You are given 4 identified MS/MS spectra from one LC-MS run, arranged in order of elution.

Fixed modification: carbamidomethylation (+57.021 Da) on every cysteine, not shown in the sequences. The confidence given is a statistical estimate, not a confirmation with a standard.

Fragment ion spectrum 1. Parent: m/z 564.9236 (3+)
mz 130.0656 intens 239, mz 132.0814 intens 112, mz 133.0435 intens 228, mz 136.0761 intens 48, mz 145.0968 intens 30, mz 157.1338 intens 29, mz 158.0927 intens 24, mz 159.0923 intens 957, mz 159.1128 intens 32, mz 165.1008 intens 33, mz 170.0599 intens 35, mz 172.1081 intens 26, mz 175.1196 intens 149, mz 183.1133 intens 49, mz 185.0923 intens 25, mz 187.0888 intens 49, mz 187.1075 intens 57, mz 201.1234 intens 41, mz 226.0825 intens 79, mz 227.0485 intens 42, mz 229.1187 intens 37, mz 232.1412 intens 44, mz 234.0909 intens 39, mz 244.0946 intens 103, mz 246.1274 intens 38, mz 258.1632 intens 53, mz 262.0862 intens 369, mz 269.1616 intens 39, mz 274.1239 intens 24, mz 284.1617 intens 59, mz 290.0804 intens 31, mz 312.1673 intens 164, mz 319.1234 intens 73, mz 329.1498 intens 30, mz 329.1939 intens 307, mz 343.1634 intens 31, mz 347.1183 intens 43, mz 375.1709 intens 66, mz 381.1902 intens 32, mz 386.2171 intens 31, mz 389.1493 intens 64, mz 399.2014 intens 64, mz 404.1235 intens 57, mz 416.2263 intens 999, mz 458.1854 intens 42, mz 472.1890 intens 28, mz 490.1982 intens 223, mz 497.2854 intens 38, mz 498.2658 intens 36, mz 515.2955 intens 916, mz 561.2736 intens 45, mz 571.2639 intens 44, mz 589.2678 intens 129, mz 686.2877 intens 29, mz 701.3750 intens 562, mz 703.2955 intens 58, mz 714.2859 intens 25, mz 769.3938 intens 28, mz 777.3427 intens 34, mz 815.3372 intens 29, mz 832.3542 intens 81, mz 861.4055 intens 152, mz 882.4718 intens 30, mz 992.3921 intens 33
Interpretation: TCIDVNECWVSPGR (0.99)
Cleavages seen: 11 of 13; Protein's organism: Mus musculus; Order taken from the database: T1-C2, N6-E7
Ion assignments:
mz 130.0656 intens 239 unknown, mz 132.0814 intens 112 unknown, mz 133.0435 intens 228 immonium C(cam), mz 136.0761 intens 48 unknown, mz 145.0968 intens 30 unknown, mz 157.1338 intens 29 unknown, mz 158.0927 intens 24 y1-NH3+, mz 159.0923 intens 957 immonium W, mz 159.1128 intens 32 VS-CO internal, mz 165.1008 intens 33 y3++, mz 170.0599 intens 35 unknown, mz 172.1081 intens 26 unknown, mz 175.1196 intens 149 y1+, mz 183.1133 intens 49 unknown, mz 185.0923 intens 25 SP internal, mz 187.0888 intens 49 unknown, mz 187.1075 intens 57 VS internal, mz 201.1234 intens 41 ID-CO internal, mz 226.0825 intens 79 NE-H2O internal, mz 227.0485 intens 42 unknown, mz 229.1187 intens 37 ID internal, mz 232.1412 intens 44 y2+, mz 234.0909 intens 39 a2+, mz 244.0946 intens 103 NE internal, mz 246.1274 intens 38 CI-CO internal, mz 258.1632 intens 53 unknown, mz 262.0862 intens 369 b2+, mz 269.1616 intens 39 unknown, mz 274.1239 intens 24 CI internal, mz 284.1617 intens 59 VSP internal, mz 290.0804 intens 31 EC internal, mz 312.1673 intens 164 y3-NH3+, mz 319.1234 intens 73 CW-CO internal, mz 329.1498 intens 30 unknown, mz 329.1939 intens 307 y3+, mz 343.1634 intens 31 VNE internal, mz 347.1183 intens 43 CW internal, mz 375.1709 intens 66 b3+, mz 381.1902 intens 32 unknown, mz 386.2171 intens 31 unknown, mz 389.1493 intens 64 CID internal, mz 399.2014 intens 64 y4-NH3+, mz 404.1235 intens 57 NEC internal, mz 416.2263 intens 999 y4+, mz 458.1854 intens 42 unknown, mz 472.1890 intens 28 b4-H2O+, mz 490.1982 intens 223 b4+, mz 497.2854 intens 38 y5-H2O+, mz 498.2658 intens 36 y5-NH3+, mz 515.2955 intens 916 y5+, mz 561.2736 intens 45 a5+, mz 571.2639 intens 44 unknown, mz 589.2678 intens 129 b5+, mz 686.2877 intens 29 b6-NH3+, mz 701.3750 intens 562 y6+, mz 703.2955 intens 58 unknown, mz 714.2859 intens 25 unknown, mz 769.3938 intens 28 unknown, mz 777.3427 intens 34 unknown, mz 815.3372 intens 29 unknown, mz 832.3542 intens 81 b7+, mz 861.4055 intens 152 y7+, mz 882.4718 intens 30 unknown, mz 992.3921 intens 33 b8+

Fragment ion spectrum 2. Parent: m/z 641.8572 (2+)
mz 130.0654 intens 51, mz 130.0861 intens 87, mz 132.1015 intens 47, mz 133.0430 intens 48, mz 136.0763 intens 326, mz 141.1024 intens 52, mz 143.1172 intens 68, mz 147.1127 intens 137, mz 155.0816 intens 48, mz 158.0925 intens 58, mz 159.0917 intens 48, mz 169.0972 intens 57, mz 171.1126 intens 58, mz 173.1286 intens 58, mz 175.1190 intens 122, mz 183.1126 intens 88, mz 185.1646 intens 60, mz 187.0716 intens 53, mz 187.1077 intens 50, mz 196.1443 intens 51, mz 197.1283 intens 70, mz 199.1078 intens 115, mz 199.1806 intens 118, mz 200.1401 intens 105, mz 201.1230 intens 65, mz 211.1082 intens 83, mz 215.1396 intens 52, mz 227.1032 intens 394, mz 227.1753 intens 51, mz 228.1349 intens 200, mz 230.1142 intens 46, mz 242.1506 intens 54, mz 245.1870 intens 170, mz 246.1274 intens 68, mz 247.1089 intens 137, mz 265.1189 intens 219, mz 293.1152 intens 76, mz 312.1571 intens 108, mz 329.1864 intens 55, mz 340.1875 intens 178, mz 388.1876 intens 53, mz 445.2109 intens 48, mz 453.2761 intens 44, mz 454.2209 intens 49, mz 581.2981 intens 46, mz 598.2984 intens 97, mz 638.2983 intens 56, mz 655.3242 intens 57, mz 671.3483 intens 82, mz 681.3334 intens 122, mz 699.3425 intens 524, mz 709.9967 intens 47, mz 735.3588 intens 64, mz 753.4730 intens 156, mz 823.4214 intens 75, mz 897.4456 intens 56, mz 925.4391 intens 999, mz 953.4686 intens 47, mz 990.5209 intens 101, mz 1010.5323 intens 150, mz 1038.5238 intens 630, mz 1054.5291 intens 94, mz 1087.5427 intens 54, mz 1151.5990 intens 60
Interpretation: RGSPEATPELLL (0.90)
Cleavages seen: 5 of 11; Protein's organism: Mus musculus; Order taken from the database: R1-A6, P8-E9
Ion assignments:
mz 130.0654 intens 51 unknown, mz 130.0861 intens 87 unknown, mz 132.1015 intens 47 y1+, mz 133.0430 intens 48 unknown, mz 136.0763 intens 326 unknown, mz 141.1024 intens 52 unknown, mz 143.1172 intens 68 unknown, mz 147.1127 intens 137 unknown, mz 155.0816 intens 48 unknown, mz 158.0925 intens 58 unknown, mz 159.0917 intens 48 unknown, mz 169.0972 intens 57 unknown, mz 171.1126 intens 58 unknown, mz 173.1286 intens 58 unknown, mz 175.1190 intens 122 unknown, mz 183.1126 intens 88 unknown, mz 185.1646 intens 60 unknown, mz 187.0716 intens 53 unknown, mz 187.1077 intens 50 unknown, mz 196.1443 intens 51 unknown, mz 197.1283 intens 70 unknown, mz 199.1078 intens 115 unknown, mz 199.1806 intens 118 unknown, mz 200.1401 intens 105 unknown, mz 201.1230 intens 65 unknown, mz 211.1082 intens 83 unknown, mz 215.1396 intens 52 unknown, mz 227.1032 intens 394 unknown, mz 227.1753 intens 51 y2-H2O+, mz 228.1349 intens 200 unknown, mz 230.1142 intens 46 unknown, mz 242.1506 intens 54 unknown, mz 245.1870 intens 170 y2+, mz 246.1274 intens 68 unknown, mz 247.1089 intens 137 unknown, mz 265.1189 intens 219 unknown, mz 293.1152 intens 76 unknown, mz 312.1571 intens 108 unknown, mz 329.1864 intens 55 unknown, mz 340.1875 intens 178 PEL internal, mz 388.1876 intens 53 unknown, mz 445.2109 intens 48 unknown, mz 453.2761 intens 44 unknown, mz 454.2209 intens 49 b9-H2O++, mz 581.2981 intens 46 unknown, mz 598.2984 intens 97 b6+, mz 638.2983 intens 56 unknown, mz 655.3242 intens 57 unknown, mz 671.3483 intens 82 a7+, mz 681.3334 intens 122 b7-H2O+, mz 699.3425 intens 524 b7+, mz 709.9967 intens 47 unknown, mz 735.3588 intens 64 unknown, mz 753.4730 intens 156 unknown, mz 823.4214 intens 75 unknown, mz 897.4456 intens 56 a9+, mz 925.4391 intens 999 b9+, mz 953.4686 intens 47 unknown, mz 990.5209 intens 101 unknown, mz 1010.5323 intens 150 a10+, mz 1038.5238 intens 630 b10+, mz 1054.5291 intens 94 unknown, mz 1087.5427 intens 54 unknown, mz 1151.5990 intens 60 b11+

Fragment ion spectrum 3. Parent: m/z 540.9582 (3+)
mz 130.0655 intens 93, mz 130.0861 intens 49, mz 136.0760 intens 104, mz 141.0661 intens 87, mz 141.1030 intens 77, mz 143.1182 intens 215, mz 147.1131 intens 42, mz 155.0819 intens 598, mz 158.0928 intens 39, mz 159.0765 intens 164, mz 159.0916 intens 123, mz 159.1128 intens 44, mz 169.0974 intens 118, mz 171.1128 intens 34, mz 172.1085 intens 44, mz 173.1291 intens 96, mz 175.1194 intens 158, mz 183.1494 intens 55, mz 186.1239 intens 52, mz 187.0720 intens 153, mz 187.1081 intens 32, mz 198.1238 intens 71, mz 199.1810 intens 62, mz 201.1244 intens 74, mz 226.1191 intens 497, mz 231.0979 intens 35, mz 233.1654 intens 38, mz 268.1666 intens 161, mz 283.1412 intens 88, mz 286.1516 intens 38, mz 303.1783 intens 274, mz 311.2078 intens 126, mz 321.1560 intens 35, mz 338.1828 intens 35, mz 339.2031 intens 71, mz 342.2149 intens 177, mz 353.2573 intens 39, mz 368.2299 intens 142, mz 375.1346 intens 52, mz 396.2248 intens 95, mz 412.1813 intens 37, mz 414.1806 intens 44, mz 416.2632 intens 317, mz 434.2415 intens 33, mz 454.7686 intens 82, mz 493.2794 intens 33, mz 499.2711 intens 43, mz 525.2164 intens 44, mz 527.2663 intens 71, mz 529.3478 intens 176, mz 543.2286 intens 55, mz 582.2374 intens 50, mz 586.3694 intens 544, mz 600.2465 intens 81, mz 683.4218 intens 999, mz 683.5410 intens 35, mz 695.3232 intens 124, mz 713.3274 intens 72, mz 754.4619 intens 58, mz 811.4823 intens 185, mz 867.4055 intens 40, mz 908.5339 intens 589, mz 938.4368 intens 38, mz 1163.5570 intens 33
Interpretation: GEMGPAGIPGAPGLIGAR (0.99)
Cleavages seen: 13 of 17; Protein's organism: Mus musculus; Order taken from the database: G1-E2, M3-G4, P5-A6, G16-A17
Ion assignments:
mz 130.0655 intens 93 unknown, mz 130.0861 intens 49 unknown, mz 136.0760 intens 104 unknown, mz 141.0661 intens 87 unknown, mz 141.1030 intens 77 PA-CO internal, mz 143.1182 intens 215 GI-CO internal, mz 147.1131 intens 42 unknown, mz 155.0819 intens 598 GP internal, mz 158.0928 intens 39 y1-NH3+, mz 159.0765 intens 164 a2+, mz 159.0916 intens 123 unknown, mz 159.1128 intens 44 unknown, mz 169.0974 intens 118 PA internal, mz 171.1128 intens 34 GI internal, mz 172.1085 intens 44 unknown, mz 173.1291 intens 96 unknown, mz 175.1194 intens 158 y1+, mz 183.1494 intens 55 unknown, mz 186.1239 intens 52 unknown, mz 187.0720 intens 153 b2+, mz 187.1081 intens 32 unknown, mz 198.1238 intens 71 unknown, mz 199.1810 intens 62 unknown, mz 201.1244 intens 74 unknown, mz 226.1191 intens 497 GPA internal, mz 231.0979 intens 35 unknown, mz 233.1654 intens 38 unknown, mz 268.1666 intens 161 GIP internal, mz 283.1412 intens 88 GPAG internal, mz 286.1516 intens 38 y3-NH3+, mz 303.1783 intens 274 y3+, mz 311.2078 intens 126 unknown, mz 321.1560 intens 35 unknown, mz 338.1828 intens 35 unknown, mz 339.2031 intens 71 PAGI internal, mz 342.2149 intens 177 y7++, mz 353.2573 intens 39 unknown, mz 368.2299 intens 142 unknown, mz 375.1346 intens 52 b4+, mz 396.2248 intens 95 unknown, mz 412.1813 intens 37 unknown, mz 414.1806 intens 44 unknown, mz 416.2632 intens 317 y4+, mz 434.2415 intens 33 unknown, mz 454.7686 intens 82 y10++, mz 493.2794 intens 33 PAGIPG internal, mz 499.2711 intens 43 unknown, mz 525.2164 intens 44 b6-H2O+, mz 527.2663 intens 71 unknown, mz 529.3478 intens 176 y5+, mz 543.2286 intens 55 b6+, mz 582.2374 intens 50 b7-H2O+, mz 586.3694 intens 544 y6+, mz 600.2465 intens 81 b7+, mz 683.4218 intens 999 y7+, mz 683.5410 intens 35 unknown, mz 695.3232 intens 124 b8-H2O+, mz 713.3274 intens 72 b8+, mz 754.4619 intens 58 y8+, mz 811.4823 intens 185 y9+, mz 867.4055 intens 40 b10+, mz 908.5339 intens 589 y10+, mz 938.4368 intens 38 b11+, mz 1163.5570 intens 33 unknown

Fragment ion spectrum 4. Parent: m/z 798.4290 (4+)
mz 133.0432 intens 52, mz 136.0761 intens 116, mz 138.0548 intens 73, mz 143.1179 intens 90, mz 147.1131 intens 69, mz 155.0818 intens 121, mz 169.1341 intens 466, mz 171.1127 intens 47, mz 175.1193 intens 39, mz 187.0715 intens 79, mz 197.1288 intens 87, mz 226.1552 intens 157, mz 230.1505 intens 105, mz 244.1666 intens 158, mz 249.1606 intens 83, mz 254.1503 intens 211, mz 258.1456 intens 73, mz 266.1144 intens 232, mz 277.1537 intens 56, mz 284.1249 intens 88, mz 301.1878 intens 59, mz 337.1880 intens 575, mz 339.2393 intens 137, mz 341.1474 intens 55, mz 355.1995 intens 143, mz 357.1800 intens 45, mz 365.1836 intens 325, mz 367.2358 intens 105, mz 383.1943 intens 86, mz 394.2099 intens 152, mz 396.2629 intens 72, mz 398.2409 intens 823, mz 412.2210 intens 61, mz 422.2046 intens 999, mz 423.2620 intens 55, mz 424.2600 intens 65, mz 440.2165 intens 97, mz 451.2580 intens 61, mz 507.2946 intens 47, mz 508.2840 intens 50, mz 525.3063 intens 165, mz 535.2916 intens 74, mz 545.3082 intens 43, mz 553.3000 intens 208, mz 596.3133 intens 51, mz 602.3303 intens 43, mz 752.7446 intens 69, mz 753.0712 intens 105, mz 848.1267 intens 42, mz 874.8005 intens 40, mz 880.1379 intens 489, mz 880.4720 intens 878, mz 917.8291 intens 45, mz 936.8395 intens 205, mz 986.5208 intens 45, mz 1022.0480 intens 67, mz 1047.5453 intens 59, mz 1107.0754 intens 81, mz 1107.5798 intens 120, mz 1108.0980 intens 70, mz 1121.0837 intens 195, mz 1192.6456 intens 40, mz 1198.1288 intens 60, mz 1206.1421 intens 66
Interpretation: EGPVGLPGIDGRPGPIGPAGPRGEAGNIGFPGPK (0.90)
Cleavages seen: 13 of 33; Protein's organism: Mus musculus; Order taken from the database: E1-G2, P7-D10, G11-R12, P13-I28
Ion assignments:
mz 133.0432 intens 52 unknown, mz 136.0761 intens 116 unknown, mz 138.0548 intens 73 unknown, mz 143.1179 intens 90 GL-CO internal, mz 147.1131 intens 69 y1+, mz 155.0818 intens 121 GP internal, mz 169.1341 intens 466 PV-CO internal, mz 171.1127 intens 47 GL internal, mz 175.1193 intens 39 unknown, mz 187.0715 intens 79 b2+, mz 197.1288 intens 87 PV internal, mz 226.1552 intens 157 y2-H2O+, mz 230.1505 intens 105 unknown, mz 244.1666 intens 158 y2+, mz 249.1606 intens 83 unknown, mz 254.1503 intens 211 GPV internal, mz 258.1456 intens 73 unknown, mz 266.1144 intens 232 b3-H2O+, mz 277.1537 intens 56 unknown, mz 284.1249 intens 88 b3+, mz 301.1878 intens 59 y3+, mz 337.1880 intens 575 unknown, mz 339.2393 intens 137 unknown, mz 341.1474 intens 55 unknown, mz 355.1995 intens 143 a4+, mz 357.1800 intens 45 unknown, mz 365.1836 intens 325 b4-H2O+, mz 367.2358 intens 105 PVGL internal, mz 383.1943 intens 86 b4+, mz 394.2099 intens 152 unknown, mz 396.2629 intens 72 unknown, mz 398.2409 intens 823 y4+, mz 412.2210 intens 61 a5+, mz 422.2046 intens 999 b5-H2O+, mz 423.2620 intens 55 unknown, mz 424.2600 intens 65 unknown, mz 440.2165 intens 97 b5+, mz 451.2580 intens 61 unknown, mz 507.2946 intens 47 unknown, mz 508.2840 intens 50 unknown, mz 525.3063 intens 165 a6+, mz 535.2916 intens 74 b6-H2O+, mz 545.3082 intens 43 y5+, mz 553.3000 intens 208 b6+, mz 596.3133 intens 51 PGIDGR internal, mz 602.3303 intens 43 y6+, mz 752.7446 intens 69 y24+++, mz 753.0712 intens 105 unknown, mz 848.1267 intens 42 unknown, mz 874.8005 intens 40 unknown, mz 880.1379 intens 489 y28+++, mz 880.4720 intens 878 y28+++ iso1, mz 917.8291 intens 45 y29+++, mz 936.8395 intens 205 y30+++, mz 986.5208 intens 45 unknown, mz 1022.0480 intens 67 y22++, mz 1047.5453 intens 59 unknown, mz 1107.0754 intens 81 unknown, mz 1107.5798 intens 120 unknown, mz 1108.0980 intens 70 unknown, mz 1121.0837 intens 195 unknown, mz 1192.6456 intens 40 unknown, mz 1198.1288 intens 60 unknown, mz 1206.1421 intens 66 unknown

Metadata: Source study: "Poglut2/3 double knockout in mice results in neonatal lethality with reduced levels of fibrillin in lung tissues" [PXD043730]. Organism(s): Mus musculus. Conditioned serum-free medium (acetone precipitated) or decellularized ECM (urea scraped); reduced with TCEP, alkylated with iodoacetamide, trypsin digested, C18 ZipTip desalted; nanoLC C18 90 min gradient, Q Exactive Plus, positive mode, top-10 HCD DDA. The sample was digested using trypsin. Frag. method: HCD.